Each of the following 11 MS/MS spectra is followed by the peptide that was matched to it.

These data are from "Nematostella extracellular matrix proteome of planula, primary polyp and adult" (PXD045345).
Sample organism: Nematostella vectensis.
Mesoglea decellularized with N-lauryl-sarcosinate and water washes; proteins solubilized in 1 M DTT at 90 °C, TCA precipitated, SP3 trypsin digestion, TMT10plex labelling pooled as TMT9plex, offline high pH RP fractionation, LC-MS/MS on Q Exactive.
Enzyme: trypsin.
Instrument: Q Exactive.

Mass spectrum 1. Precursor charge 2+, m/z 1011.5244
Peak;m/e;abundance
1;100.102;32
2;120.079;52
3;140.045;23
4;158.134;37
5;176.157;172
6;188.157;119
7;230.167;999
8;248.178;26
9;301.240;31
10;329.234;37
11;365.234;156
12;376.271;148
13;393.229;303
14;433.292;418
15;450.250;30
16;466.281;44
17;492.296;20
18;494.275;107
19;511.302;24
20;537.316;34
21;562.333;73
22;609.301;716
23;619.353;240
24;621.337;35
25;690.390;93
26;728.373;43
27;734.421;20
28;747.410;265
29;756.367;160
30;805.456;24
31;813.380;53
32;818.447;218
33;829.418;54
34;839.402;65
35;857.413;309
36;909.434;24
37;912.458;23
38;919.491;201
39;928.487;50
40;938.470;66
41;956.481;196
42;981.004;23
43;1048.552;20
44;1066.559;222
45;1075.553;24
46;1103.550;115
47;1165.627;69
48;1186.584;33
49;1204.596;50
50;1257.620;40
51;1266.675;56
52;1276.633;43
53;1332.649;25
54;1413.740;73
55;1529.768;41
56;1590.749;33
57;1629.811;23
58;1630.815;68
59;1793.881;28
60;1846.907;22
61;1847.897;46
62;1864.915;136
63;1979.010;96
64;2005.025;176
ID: (tmt)-YTDFTVFTAGAGEGK(tmt), probability 0.99
Calculated monoisotopic mass: 2021.0512 Da
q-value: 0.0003
Identified fragments:
- y1, 376.271
- y2, 433.292
- y3, 562.333
- y4, 619.353
- y5, 690.390
- y6, 747.410
- y7, 818.447
- y8, 919.491
- y9, 1066.559
- y10, 1165.627
- y11, 1266.675
- y12, 1413.740
- y14, 1629.811
- b1, 393.229
- b2, 494.275
- b3, 609.301
- b4, 756.367
- b5, 857.413
- b6, 956.481
- b7, 1103.550
- b8, 1204.596
- b10, 1332.649
- y9-H2O, 1048.552
- b5-H2O, 839.402
- b6-H2O, 938.470
- b8-H2O, 1186.584
- b9-H2O, 1257.620
- a1, 365.234
- a2, 466.281
- a4, 728.373
- a5, 829.418
- a6, 928.487
- a7, 1075.553
- Imm-F, 120.079
- whole tag, 230.167

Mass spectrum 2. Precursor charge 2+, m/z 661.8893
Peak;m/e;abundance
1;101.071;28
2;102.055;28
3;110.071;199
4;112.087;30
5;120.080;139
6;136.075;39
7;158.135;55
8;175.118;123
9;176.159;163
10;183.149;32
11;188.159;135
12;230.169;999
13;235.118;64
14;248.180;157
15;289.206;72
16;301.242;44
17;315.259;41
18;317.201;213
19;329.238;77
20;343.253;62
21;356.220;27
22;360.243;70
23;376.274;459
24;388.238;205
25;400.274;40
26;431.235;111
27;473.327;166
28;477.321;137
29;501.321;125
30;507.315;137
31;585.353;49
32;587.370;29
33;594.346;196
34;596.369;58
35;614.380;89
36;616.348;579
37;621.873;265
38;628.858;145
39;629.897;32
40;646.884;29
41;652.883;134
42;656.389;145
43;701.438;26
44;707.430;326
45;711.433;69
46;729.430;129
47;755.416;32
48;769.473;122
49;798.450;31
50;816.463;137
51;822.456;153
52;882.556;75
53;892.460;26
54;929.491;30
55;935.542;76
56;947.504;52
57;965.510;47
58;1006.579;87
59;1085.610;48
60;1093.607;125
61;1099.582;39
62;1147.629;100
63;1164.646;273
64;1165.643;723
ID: (tmt)-SALDLSMK(tmt), probability 0.99
Calculated monoisotopic mass: 1321.7681 Da
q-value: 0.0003
Identified fragments:
- y1, 376.274
- y2, 507.315
- y3, 594.346
- y4, 707.430
- y5, 822.456
- y6, 935.542
- y7, 1006.579
- b1, 317.201
- b2, 388.238
- b3, 501.321
- b4, 616.348
- b5, 729.430
- b6, 816.463
- b7, 947.504
- b6-H2O, 798.450
- b7-H2O, 929.491
- a1, 289.206
- a2, 360.243
- a3, 473.327
- a5, 701.438
- p-H2O++, 652.883
- whole tag, 230.169

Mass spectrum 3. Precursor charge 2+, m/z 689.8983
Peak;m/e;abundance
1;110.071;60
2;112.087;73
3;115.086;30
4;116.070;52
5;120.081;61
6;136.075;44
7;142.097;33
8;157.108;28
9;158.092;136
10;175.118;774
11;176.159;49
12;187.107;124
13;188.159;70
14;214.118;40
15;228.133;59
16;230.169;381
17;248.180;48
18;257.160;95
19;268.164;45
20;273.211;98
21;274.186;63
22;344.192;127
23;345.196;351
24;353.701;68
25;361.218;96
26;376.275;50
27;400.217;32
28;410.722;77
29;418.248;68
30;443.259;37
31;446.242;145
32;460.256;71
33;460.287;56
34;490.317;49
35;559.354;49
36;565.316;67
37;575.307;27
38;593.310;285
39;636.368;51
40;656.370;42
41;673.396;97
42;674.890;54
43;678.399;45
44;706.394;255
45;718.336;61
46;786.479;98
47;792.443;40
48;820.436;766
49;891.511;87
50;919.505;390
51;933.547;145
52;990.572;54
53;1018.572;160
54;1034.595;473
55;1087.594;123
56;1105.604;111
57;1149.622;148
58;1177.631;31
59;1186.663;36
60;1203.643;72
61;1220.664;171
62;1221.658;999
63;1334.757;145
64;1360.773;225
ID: (tmt)-DTFLNVVSVR, probability 0.99
Calculated monoisotopic mass: 1377.7819 Da
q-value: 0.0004
Identified fragments:
- y1, 175.118
- y2, 274.186
- y3, 361.218
- y4, 460.287
- y5, 559.354
- y6, 673.396
- y7, 786.479
- y8, 933.547
- y9, 1034.595
- b1, 345.196
- b2, 446.242
- b3, 593.310
- b4, 706.394
- b5, 820.436
- b6, 919.505
- b7, 1018.572
- b8, 1105.604
- y1-H2O, 157.108
- y1-NH3, 158.092
- y2-NH3, 257.160
- y3-NH3, 344.192
- y4-NH3, 443.259
- y6-NH3, 656.370
- b8-H2O, 1087.594
- b9-H2O, 1186.663
- a2, 418.248
- a3, 565.316
- a4, 678.399
- a5, 792.443
- a6, 891.511
- a7, 990.572
- int. VS, 187.107
- int. NV, 214.118
- int. LN, 228.133
- int. NVVS, 400.217
- Imm-R-NH3, 112.087
- Imm-F, 120.081
- whole tag, 230.169

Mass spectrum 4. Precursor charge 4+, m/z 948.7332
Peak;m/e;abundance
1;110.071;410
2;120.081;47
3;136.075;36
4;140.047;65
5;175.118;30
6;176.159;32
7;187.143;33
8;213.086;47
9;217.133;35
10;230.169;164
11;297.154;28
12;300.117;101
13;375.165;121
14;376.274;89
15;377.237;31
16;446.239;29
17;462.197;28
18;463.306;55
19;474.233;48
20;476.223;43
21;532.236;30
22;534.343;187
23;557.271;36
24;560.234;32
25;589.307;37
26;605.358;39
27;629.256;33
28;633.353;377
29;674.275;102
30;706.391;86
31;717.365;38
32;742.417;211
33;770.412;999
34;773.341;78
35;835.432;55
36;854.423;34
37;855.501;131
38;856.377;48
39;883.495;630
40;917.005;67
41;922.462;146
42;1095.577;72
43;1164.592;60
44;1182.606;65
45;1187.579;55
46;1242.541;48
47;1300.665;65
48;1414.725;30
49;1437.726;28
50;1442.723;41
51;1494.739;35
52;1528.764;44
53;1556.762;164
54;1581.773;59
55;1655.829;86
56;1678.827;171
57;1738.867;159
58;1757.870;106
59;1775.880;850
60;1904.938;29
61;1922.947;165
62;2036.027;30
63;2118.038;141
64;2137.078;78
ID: (tmt)-FAGQHIPDSPYNVTIFPPSGHLQHSEGDASK(tmt), probability 0.99
Calculated monoisotopic mass: 3790.9109 Da
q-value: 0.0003
Identified fragments:
- y1, 376.274
- y2, 463.306
- y3, 534.343
- y5, 706.391
- y6, 835.432
- y7, 922.462
- y9, 1187.579
- y10, 1300.665
- y11, 1437.726
- y12, 1494.739
- y13, 1581.773
- y14, 1678.827
- y15, 1775.880
- y16, 1922.947
- y17, 2036.027
- y18, 2137.078
- b1, 377.237
- b4, 633.353
- b5, 770.412
- b6, 883.495
- b8, 1095.577
- b9, 1182.606
- b11, 1442.723
- b12, 1556.762
- b13, 1655.829
- y15-H2O, 1757.870
- y16-H2O, 1904.938
- b9-H2O, 1164.592
- b14-H2O, 1738.867
- a4, 605.358
- a5, 742.417
- a6, 855.501
- a11, 1414.725
- a12, 1528.764
- int. PD, 213.086
- int. PDS, 300.117
- int. PYN, 375.165
- int. SPYN, 462.197
- int. PYNV, 474.233
- int. PPSGH, 476.223
- int. PDSPY, 560.234
- int. PPSGHL, 589.307
- int. PDSPYN, 674.275
- Imm-H, 110.071
- Imm-F, 120.081
- Imm-Y, 136.075
- whole tag, 230.169

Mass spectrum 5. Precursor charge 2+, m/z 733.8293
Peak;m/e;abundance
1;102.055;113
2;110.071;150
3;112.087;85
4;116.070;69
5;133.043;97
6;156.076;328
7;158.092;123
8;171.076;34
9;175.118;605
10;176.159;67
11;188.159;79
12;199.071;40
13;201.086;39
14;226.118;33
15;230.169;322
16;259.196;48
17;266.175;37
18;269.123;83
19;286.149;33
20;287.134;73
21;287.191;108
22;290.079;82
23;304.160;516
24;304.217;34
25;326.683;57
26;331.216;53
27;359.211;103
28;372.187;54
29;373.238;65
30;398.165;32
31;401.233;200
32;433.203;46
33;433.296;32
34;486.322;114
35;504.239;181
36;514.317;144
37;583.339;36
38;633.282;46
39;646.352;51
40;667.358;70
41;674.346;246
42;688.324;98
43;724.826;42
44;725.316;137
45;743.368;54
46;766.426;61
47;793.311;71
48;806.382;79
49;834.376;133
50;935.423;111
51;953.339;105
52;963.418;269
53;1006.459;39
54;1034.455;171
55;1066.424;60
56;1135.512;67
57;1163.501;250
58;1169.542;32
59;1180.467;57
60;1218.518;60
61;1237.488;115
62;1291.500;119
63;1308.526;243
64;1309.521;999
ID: (tmt)-GNLC(cam)C(cam)EAEER, probability 0.99
Calculated monoisotopic mass: 1465.6493 Da
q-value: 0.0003
Identified fragments:
- y1, 175.118
- y2, 304.160
- y3, 433.203
- y4, 504.239
- y5, 633.282
- y6, 793.311
- y7, 953.339
- y8, 1066.424
- y9, 1180.467
- b1, 287.191
- b2, 401.233
- b3, 514.317
- b4, 674.346
- b5, 834.376
- b6, 963.418
- b7, 1034.455
- b8, 1163.501
- y1-NH3, 158.092
- y2-H2O, 286.149
- y2-NH3, 287.134
- a1, 259.196
- a2, 373.238
- a3, 486.322
- a4, 646.352
- a5, 806.382
- a6, 935.423
- a7, 1006.459
- p-H2O++, 724.826
- p-NH3++, 725.316
- int. EA, 201.086
- int. C(cam)E, 290.079
- Imm-E, 102.055
- Imm-R-NH3, 112.087
- Imm-C(cam), 133.043
- whole tag, 230.169

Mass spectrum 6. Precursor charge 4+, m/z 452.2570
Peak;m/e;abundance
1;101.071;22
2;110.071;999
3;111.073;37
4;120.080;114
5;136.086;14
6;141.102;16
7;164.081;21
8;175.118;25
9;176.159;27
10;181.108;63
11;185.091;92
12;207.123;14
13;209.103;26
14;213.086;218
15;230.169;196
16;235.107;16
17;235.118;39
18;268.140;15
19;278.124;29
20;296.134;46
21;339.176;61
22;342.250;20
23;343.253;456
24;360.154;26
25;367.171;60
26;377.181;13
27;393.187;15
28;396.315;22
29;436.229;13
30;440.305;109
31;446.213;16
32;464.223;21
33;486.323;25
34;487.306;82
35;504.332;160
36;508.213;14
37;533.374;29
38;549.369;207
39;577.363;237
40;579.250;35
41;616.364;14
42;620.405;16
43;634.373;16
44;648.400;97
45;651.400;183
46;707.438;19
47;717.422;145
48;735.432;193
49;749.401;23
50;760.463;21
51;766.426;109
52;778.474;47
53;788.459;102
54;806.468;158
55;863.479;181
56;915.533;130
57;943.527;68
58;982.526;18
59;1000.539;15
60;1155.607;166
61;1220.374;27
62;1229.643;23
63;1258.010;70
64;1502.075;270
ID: (tmt)-IPHASAHPDFQK(tmt), probability 0.99
Calculated monoisotopic mass: 1804.9990 Da
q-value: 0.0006
Identified fragments:
- y2, 504.332
- y3, 651.400
- y4, 766.426
- y5, 863.479
- y6, 1000.539
- y9, 1229.643
- b1, 343.253
- b2, 440.305
- b3, 577.363
- b4, 648.400
- b5, 735.432
- b6, 806.468
- b7, 943.527
- b9, 1155.607
- y2-H2O, 486.323
- y2-NH3, 487.306
- y3-NH3, 634.373
- y4-NH3, 749.401
- y6-H2O, 982.526
- b5-H2O, 717.422
- b6-H2O, 788.459
- a3, 549.369
- a4, 620.405
- a5, 707.438
- a6, 778.474
- a7, 915.533
- int. HA-CO, 181.108
- int. PD-CO, 185.091
- int. PH-CO, 207.123
- int. HA, 209.103
- int. PD, 213.086
- int. PH, 235.118
- int. HAS-H2O, 278.124
- int. HAS, 296.134
- int. PDF, 360.154
- int. HASA, 367.171
- int. PHAS, 393.187
- int. PHASA, 464.223
- Imm-Q, 101.071
- Imm-H, 110.071
- Imm-F, 120.080
- whole tag, 230.169
- Imm-H isotope, 111.073

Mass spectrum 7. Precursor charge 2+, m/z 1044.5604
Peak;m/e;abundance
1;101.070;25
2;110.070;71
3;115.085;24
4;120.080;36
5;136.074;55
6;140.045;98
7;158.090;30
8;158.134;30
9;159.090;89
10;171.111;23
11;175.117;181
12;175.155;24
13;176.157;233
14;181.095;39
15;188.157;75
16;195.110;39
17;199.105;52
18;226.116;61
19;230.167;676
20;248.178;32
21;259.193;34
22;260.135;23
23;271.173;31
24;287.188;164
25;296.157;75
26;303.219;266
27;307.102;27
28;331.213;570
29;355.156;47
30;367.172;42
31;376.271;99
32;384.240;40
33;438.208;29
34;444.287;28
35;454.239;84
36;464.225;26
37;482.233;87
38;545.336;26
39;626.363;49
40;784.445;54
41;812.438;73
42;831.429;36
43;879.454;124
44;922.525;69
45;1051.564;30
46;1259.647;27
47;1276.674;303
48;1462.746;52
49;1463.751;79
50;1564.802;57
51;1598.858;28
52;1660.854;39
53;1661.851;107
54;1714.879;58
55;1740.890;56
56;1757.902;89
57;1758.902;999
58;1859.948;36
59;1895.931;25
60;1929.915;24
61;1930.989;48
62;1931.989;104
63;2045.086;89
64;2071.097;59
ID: (tmt)-TPPTWPQEYTLTGVLR, probability 0.99
Calculated monoisotopic mass: 2087.1254 Da
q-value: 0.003
Identified fragments:
- y1, 175.117
- y4, 444.287
- y5, 545.336
- y8, 922.525
- y9, 1051.564
- y11, 1276.674
- y12, 1462.746
- y14, 1660.854
- y15, 1757.902
- y15++, 879.454
- b1, 331.213
- b4, 626.363
- b5, 812.438
- y1-NH3, 158.090
- y2-NH3, 271.173
- y11-NH3, 1259.647
- a1, 303.219
- a5, 784.445
- int. PPT, 296.157
- int. PQE, 355.156
- int. PPTW, 482.233
- Imm-Q, 101.070
- Imm-Y, 136.074
- Imm-W, 159.090
- whole tag, 230.167
- y12 isotope, 1463.751

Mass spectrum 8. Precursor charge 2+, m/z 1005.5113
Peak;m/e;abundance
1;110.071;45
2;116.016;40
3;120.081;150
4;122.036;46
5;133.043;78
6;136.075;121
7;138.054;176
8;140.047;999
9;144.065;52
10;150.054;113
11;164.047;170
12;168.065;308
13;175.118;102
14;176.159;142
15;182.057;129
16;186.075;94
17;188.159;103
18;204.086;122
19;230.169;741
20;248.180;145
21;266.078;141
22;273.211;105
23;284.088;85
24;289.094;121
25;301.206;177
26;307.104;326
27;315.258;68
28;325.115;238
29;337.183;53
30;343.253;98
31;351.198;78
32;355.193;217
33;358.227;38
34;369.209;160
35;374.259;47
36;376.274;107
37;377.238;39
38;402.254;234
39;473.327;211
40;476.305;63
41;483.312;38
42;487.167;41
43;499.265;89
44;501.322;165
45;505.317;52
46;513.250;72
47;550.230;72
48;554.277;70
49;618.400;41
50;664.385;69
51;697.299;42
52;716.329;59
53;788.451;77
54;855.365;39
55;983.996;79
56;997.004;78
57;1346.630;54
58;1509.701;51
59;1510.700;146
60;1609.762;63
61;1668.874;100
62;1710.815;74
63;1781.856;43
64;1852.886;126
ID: (tmt)-ATVYSTTYTYGGPPFR, probability 0.90
Calculated monoisotopic mass: 2009.0097 Da
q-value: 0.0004
Identified fragments:
- y1, 175.118
- y12, 1346.630
- y13, 1509.701
- b1, 301.206
- b2, 402.254
- b3, 501.322
- b4, 664.385
- y4-NH3, 499.265
- b3-H2O, 483.312
- a1, 273.211
- a2, 374.259
- a3, 473.327
- p-NH3++, 997.004
- Imm-F, 120.081
- Imm-Y, 136.075
- whole tag, 230.169

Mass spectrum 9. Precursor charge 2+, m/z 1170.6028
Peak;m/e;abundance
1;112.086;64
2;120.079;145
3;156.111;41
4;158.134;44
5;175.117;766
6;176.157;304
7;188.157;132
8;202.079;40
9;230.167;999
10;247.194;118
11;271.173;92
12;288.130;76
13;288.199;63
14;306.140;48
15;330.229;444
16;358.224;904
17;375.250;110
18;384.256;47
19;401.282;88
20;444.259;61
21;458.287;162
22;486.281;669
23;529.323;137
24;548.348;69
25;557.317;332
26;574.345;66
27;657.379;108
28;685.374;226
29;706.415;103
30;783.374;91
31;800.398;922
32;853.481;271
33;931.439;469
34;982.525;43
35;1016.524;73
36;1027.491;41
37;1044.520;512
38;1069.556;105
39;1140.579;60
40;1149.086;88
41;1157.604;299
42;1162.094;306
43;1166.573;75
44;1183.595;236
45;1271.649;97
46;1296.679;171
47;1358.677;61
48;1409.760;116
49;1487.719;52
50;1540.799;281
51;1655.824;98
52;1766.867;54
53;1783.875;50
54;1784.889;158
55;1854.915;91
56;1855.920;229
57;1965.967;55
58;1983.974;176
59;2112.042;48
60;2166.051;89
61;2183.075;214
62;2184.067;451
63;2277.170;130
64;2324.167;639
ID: (tmt)-QQAQDMLINSEFGTFLLR, probability 0.99
Calculated monoisotopic mass: 2339.2147 Da
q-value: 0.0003
Identified fragments:
- y1, 175.117
- y2, 288.199
- y3, 401.282
- y4, 548.348
- y6, 706.415
- y7, 853.481
- y8, 982.525
- y9, 1069.556
- y10, 1183.595
- y11, 1296.679
- y12, 1409.760
- y13, 1540.799
- y14, 1655.824
- y15, 1783.875
- y16, 1854.915
- b1, 358.224
- b2, 486.281
- b3, 557.317
- b4, 685.374
- b5, 800.398
- b6, 931.439
- b7, 1044.520
- b8, 1157.604
- b9, 1271.649
- b10, 1358.677
- b11, 1487.719
- y2-NH3, 271.173
- y3-NH3, 384.256
- y10-NH3, 1166.573
- y15-NH3, 1766.867
- b5-NH3, 783.374
- b7-NH3, 1027.491
- b8-NH3, 1140.579
- a1, 330.229
- a2, 458.287
- a3, 529.323
- a4, 657.379
- a7, 1016.524
- p-NH3++, 1162.094
- int. NS, 202.079
- int. FGT-H2O, 288.130
- int. FGT, 306.140
- Imm-R-NH3, 112.086
- Imm-F, 120.079
- whole tag, 230.167

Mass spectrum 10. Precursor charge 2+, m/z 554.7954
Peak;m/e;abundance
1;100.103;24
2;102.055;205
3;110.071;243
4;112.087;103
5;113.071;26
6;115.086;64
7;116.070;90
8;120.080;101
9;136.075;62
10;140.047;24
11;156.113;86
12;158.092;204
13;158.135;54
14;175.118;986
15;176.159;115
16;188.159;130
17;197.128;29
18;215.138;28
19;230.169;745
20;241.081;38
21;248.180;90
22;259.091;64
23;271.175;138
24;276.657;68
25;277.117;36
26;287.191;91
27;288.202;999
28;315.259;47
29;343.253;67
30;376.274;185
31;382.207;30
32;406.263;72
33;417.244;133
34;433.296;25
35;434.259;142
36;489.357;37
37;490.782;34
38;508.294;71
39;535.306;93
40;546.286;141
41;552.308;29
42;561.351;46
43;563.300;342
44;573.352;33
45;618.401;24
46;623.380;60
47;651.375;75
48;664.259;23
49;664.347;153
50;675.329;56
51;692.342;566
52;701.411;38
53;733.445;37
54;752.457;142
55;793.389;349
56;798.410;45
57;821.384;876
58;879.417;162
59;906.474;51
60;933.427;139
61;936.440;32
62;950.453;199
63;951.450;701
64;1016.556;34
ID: (tmt)-GFEEEIR, probability 0.99
Calculated monoisotopic mass: 1107.5763 Da
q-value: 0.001
Identified fragments:
- y1, 175.118
- y2, 288.202
- y3, 417.244
- y4, 546.286
- y5, 675.329
- b1, 287.191
- b2, 434.259
- b3, 563.300
- b4, 692.342
- b5, 821.384
- y1-NH3, 158.092
- y2-NH3, 271.175
- a2, 406.263
- a3, 535.306
- a4, 664.347
- a5, 793.389
- int. EE-H2O, 241.081
- int. EE, 259.091
- int. FE, 277.117
- Imm-E, 102.055
- Imm-R-NH3, 112.087
- Imm-F, 120.080
- whole tag, 230.169

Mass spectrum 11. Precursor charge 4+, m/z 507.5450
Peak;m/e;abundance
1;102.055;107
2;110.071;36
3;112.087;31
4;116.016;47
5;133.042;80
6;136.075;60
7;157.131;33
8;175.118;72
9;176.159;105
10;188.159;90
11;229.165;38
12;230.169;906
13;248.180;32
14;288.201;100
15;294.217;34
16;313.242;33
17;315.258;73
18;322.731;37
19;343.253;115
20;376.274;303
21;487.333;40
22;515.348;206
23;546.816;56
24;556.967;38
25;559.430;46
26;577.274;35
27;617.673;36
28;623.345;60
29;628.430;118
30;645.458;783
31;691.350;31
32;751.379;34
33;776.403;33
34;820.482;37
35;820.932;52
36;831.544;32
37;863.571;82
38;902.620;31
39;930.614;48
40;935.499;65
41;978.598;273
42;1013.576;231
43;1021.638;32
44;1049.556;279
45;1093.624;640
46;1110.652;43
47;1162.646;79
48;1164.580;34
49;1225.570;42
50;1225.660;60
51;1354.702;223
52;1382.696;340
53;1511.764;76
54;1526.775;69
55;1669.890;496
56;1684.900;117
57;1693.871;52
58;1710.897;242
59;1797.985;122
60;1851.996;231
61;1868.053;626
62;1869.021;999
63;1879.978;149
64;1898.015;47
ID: (tmt)-IYK(tmt)DDC(cam)ELRK(tmt), probability 0.99
Calculated monoisotopic mass: 2026.1490 Da
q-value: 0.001
Identified fragments:
- y1, 376.274
- y3, 645.458
- y6, 1049.556
- y7, 1164.580
- y9, 1684.900
- b1, 343.253
- b3, 863.571
- b4, 978.598
- b5, 1093.624
- b7, 1382.696
- y2-NH3, 515.348
- y3-NH3, 628.430
- a1, 315.258
- a7, 1354.702
- int. YK(tmt)DD, 751.379
- Imm-E, 102.055
- Imm-R-NH3, 112.087
- Imm-C(cam), 133.042
- Imm-Y, 136.075
- whole tag, 230.169